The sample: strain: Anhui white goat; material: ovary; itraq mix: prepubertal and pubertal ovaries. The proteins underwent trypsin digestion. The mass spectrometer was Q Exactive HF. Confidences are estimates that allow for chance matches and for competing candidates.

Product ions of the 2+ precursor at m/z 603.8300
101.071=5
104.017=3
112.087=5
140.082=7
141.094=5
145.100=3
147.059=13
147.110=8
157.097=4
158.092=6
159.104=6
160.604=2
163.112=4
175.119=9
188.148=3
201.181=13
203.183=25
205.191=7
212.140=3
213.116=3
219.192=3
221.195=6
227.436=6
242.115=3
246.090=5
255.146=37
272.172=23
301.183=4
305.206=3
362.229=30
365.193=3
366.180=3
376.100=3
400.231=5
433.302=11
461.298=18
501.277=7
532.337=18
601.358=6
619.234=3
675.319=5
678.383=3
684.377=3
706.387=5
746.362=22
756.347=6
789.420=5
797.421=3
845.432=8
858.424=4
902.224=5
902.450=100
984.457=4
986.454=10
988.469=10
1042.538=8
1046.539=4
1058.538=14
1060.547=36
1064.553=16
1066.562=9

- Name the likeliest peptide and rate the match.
  [iTRAQ8plex]-GVAC[Propionamide]TQPR
Certainty: probable

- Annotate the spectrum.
  - imm(Q), 101.071
- imm(R-NH3), 112.087
- y1-NH3, 158.092
- y1, 175.119
- y2-NH3, 255.146
- y2, 272.172
- b1, 362.229
- y3, 400.231
- a2, 433.302
- b2, 461.298
- y4, 501.277
- b3, 532.337
- y5, 675.319
- b4, 706.387
- y6, 746.362
- b5-H2O, 789.420
- y7, 845.432

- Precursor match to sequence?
  The calculated m/z comes out at 603.8319, for an error of -3.2 ppm.

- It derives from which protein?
  ATP-dependent RNA helicase DHX15 (DHX15, A0A452G744), residues 187 to 194 (shared; other genes: 1).